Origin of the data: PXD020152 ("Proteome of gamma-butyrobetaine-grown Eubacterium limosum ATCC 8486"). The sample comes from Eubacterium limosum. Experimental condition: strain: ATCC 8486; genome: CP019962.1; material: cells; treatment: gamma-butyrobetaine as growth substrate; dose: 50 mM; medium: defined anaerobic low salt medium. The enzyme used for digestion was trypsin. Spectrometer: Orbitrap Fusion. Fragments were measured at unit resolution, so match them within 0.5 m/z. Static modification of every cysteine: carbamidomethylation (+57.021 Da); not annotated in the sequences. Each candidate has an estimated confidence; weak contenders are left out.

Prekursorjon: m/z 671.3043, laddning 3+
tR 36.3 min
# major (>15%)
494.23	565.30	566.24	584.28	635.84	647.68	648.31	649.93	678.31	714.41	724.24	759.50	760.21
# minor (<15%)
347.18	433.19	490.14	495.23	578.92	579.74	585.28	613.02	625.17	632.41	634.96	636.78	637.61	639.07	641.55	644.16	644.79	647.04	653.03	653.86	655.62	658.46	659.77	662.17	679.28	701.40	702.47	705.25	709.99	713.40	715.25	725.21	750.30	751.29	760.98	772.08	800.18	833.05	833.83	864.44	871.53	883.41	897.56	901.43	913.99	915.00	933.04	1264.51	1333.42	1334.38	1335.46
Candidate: AIN[Deamidated]DGLEMGMDDAIAFEAK
Posterior probability: 45%
Next best: AINDGLEMGMDDAIAFEAK selected as M+1 [10%]
Peaks accounted for (best match): 347.18 is y3, 494.23 is y4, 565.30 is y5, 678.31 is y6, 864.44 is y8, 490.14 is y9++, 584.28 is y11++, 649.93 is y12++, 632.41 is b12++, 1334.38 is b13, 724.24 is b14++, 759.50 is b15++, 714.41 is y13++ or b7, 495.23 is y4 isotope, 566.24 is y5 isotope, 679.28 is y6 isotope